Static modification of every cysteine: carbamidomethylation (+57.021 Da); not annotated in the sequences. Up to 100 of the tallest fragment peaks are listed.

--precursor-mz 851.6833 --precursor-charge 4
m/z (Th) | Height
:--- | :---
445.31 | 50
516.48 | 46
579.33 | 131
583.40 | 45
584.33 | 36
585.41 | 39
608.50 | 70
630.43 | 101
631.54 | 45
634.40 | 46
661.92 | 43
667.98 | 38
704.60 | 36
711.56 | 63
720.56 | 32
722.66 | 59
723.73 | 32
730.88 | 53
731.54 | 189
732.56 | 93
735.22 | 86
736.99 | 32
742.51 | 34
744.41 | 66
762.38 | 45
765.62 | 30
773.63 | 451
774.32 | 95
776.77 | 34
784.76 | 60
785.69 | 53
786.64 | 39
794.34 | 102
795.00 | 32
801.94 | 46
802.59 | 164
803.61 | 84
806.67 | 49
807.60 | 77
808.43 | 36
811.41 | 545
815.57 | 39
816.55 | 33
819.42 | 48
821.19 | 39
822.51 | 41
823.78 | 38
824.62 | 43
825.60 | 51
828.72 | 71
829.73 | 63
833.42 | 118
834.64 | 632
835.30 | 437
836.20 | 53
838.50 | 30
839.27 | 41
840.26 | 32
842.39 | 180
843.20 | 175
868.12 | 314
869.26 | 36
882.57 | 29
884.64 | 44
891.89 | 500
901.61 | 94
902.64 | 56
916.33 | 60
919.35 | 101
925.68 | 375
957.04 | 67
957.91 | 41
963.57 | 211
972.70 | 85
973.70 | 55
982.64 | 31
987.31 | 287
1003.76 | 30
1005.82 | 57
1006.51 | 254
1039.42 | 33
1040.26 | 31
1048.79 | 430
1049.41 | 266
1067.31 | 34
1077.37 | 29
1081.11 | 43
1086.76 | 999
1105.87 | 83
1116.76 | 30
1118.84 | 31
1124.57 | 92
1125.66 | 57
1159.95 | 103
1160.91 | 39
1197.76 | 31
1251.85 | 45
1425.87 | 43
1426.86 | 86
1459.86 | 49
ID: R(+0.98)AGYTAVISHRSGETEDSTIADIAVATNAGQIK (fair)
Peak labels: 1086.76 b32^3+ | 811.41 b23^3+ | 891.89 b26^3+ | 835.30 b24^3+ | 925.68 b27^3+ | 868.12 b25^3+ | 987.31 b29^3+ | 1006.51 b30^3+ | 963.57 b28^3+ | 731.54 y7 | 802.59 y8 | 833.42 b8 | 1159.95 b22^2+ | 794.34 b15^2+ | 630.43 y6 | 901.61 y9 | 732.56 y7 isotope | 972.70 y10 | 803.61 y8 isotope | 973.70 y10 isotope | 445.31 y4 | 516.48 y5 | 631.54 y6 isotope | 815.57 b8-H2O | 720.56 b7

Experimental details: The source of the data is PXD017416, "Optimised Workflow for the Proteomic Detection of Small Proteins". The sample was sourced from Bacillus subtilis subsp. subtilis str. 168. Sample details: strain: 168 trp+; material: cells (intracellular proteins); extract: Lys-C digest; method: LTQ Orbitrap Elite, CID. MS2 fragmentation method: CID. Fragment tolerance: 0.5 m/z.